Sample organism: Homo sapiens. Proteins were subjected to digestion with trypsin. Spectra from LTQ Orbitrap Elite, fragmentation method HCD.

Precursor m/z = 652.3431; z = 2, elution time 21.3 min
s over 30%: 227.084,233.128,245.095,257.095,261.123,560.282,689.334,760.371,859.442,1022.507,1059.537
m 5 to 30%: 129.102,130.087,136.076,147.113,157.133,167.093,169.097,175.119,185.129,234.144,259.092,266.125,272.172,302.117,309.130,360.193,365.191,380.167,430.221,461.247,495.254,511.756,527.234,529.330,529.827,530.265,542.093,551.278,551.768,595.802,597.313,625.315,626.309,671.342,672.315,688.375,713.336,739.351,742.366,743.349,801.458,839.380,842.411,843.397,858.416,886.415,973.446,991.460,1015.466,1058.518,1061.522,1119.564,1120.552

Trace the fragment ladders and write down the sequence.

From precursor m/z 652.3431 and charge 2+, the neutral mass comes to 1302.672 Da.

With water plus a proton (19.018) as the starting point, the y ladder from the C-terminus reads:
y1 147.113: +128.095 = K
y2 234.144: +87.031 = S
y4 495.254: +261.110 = maybe F + N; order not shown
y5 689.334: +194.080 = H(+57.02)
y6 760.371: +71.037 = A
y7 859.442: +99.071 = V
y8 1022.507: +163.065 = Y
y9 1119.564: +97.057 = P
Last y -> MH+ (whole peptide): 184.11 = maybe A + L/I; order not shown

Combined: [184.11]PYVAH[+57.0215][261.110]SK. These steps give only the mass of each gap.

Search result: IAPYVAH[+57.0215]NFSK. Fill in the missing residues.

- IA: calculated 184.121, observed 184.11
- NF: calculated 261.111, observed 261.110
The peptide's calculated mass is 1302.672 Da.

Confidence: 90%
Annotated peaks:
| m/z | ion |
|---|---|
| 147.11 | y1 |
| 234.14 | y2 |
| 495.25 | y4 |
| 689.33 | y5 |
| 760.37 | y6 |
| 859.44 | y7 |
| 430.22 | y7 2+ |
| 1022.51 | y8 |
| 511.76 | y8 2+ |
| 1119.56 | y9 |
| 560.28 | y9 2+ |
| 595.80 | y10 2+ |
| 185.13 | b2 |
| 129.10 | y1-H2O |
| 130.09 | y1-NH3 |
| 672.32 | y5-NH3 |
| 742.37 | y6-H2O |
| 743.35 | y6-NH3 |
| 842.41 | y7-NH3 |
| 551.28 | y9-H2O 2+ |
| 551.77 | y9-NH3 2+ |
| 157.13 | a2 |
| 360.19 | internal PYV |
| 365.19 | internal VAH[+57.0215] |
| 380.17 | internal AH[+57.0215]N |
| 527.23 | internal AH[+57.0215]NF |
| 739.35 | internal PYVAH[+57.0215]N |
| 136.08 | imm(Y) |